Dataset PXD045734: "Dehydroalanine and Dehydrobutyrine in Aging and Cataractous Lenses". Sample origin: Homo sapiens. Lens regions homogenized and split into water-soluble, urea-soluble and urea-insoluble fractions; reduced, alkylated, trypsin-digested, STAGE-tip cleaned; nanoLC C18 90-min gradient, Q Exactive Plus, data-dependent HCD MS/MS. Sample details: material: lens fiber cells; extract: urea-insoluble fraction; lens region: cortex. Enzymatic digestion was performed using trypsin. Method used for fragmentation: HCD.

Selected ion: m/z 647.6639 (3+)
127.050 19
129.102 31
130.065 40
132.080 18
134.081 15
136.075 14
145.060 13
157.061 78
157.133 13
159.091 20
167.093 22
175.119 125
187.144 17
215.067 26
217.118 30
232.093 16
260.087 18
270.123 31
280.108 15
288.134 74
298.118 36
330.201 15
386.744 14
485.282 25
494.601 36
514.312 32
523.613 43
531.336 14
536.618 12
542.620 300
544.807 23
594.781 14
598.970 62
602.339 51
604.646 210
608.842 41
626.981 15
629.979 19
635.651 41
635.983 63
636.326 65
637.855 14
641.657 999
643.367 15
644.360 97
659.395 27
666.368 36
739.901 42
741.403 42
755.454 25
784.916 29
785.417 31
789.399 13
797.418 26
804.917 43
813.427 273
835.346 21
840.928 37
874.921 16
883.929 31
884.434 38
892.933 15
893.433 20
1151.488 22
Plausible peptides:
1. EWGSH[Carbamidomethyl]AQTSQIQSIRR	0.90
Modifications: carbamidomethylation on H5; Chemical formula: C81H129N29O27; Calculated monoisotopic mass: 1939.9613 Da; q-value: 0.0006; Species: Homo sapiens
Peaks accounted for:
127.050,GS-H2O internal
145.060,GS internal
159.091,immonium W
175.119,y1
288.134,a2
298.118,b2-H2O
330.201,y5^2
386.744,y6^2
485.282,y8-H2O^2
514.312,y4-NH3
523.613,y13^3
531.336,y4
542.620,y14^3
544.807,y9^2
604.646,y15^3
608.842,y10^2
641.657,precursor-H2O^3
644.360,y11^2
659.395,y5
741.403,y12^2
755.454,y6-NH3
784.916,y13^2
785.417,y13^2 iso1
804.917,y14-NH3^2
813.427,y14^2
835.346,b7-H2O
874.921,b15-H2O^2
883.929,b15^2
884.434,b15^2 iso1
1151.488,b10-H2O